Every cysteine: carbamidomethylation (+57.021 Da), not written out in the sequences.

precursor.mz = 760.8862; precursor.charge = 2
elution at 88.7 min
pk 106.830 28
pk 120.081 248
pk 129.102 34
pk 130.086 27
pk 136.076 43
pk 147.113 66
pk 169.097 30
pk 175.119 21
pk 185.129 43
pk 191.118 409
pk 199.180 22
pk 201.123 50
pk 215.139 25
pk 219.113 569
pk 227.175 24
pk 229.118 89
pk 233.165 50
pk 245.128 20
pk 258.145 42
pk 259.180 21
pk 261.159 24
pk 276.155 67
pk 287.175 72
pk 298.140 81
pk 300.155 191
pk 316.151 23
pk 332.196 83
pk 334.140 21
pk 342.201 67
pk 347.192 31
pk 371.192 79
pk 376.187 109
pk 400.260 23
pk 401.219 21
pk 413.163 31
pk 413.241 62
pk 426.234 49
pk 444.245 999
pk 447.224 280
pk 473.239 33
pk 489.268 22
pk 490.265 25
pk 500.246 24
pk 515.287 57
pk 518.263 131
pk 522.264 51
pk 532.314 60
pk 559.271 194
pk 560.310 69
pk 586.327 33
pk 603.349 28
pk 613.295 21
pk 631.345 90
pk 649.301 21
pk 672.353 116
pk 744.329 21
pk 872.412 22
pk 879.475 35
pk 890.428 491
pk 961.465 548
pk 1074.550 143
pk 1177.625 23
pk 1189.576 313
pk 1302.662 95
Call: AFIDLAMSIDPAEK
Est. probability: 99%
Runners-up: none found
PTMs: none
Molecular formula: C68H109N15O22S
Calculated monoisotopic mass: 1519.7592 Da
Error: -0.9 ppm
Explained intensity: 88%
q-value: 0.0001
Neutral mass: 1519.758 Da
Order taken from the database: A1-F2, M7-S8
Peaks accounted for: 120.081 = immonium F; 129.102 = y1-H2O; 130.086 = y1-NH3; 147.113 = y1; 169.097 = int. PA; 185.129 = int. LA; 191.118 = a2; 201.123 = int. SI; 219.113 = b2; 229.118 = int. ID; 233.165 = int. FI-CO; 258.145 = y2-H2O; 261.159 = int. FI; 276.155 = y2; 298.140 = int. PAE; 300.155 = int. DLA; 316.151 = int. SID; 332.196 = b3; 342.201 = int. IDL; 347.192 = y3; 371.192 = y7-H2O(2+); 376.187 = int. FID; 413.241 = int. IDLA; 426.234 = y4-H2O; 444.245 = y4; 447.224 = b4; 489.268 = int. FIDL; 532.314 = a5; 559.271 = y5; 560.310 = b5; 603.349 = a6; 631.345 = b6; 672.353 = y6; 872.412 = y8-H2O; 890.428 = y8; 961.465 = y9; 1074.550 = y10; 1189.576 = y11; 1302.662 = y12

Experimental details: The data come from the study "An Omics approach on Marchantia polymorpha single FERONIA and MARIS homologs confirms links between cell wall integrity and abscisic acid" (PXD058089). Sample origin: Marchantia polymorpha. The sample: run type: fraction series; material: thallus with rhizoids; pooled conditions: Tak-1, Tak-2, Mpfer-1, Mpmri-1; extract: strong cation exchange fractionation; fraction: SCX fraction 7. Protease for the digest: trypsin. Spectra were recorded on Q Exactive Plus using HCD fragmentation.